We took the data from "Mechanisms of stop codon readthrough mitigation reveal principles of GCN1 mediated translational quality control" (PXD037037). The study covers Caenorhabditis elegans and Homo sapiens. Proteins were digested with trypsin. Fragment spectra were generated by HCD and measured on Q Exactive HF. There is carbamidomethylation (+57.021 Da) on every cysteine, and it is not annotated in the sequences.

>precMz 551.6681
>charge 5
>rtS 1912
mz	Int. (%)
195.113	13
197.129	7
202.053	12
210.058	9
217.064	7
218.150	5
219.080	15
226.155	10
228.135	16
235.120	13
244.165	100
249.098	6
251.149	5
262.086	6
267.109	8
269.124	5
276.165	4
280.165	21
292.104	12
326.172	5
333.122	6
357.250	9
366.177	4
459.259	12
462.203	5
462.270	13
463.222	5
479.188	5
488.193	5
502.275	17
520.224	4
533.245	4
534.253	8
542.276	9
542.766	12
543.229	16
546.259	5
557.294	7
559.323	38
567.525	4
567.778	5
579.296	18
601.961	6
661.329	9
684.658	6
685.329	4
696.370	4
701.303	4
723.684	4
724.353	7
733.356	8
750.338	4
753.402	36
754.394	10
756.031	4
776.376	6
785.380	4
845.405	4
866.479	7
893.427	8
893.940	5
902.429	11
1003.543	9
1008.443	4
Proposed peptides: not identified
Precursor neutral mass: 2753.304 Da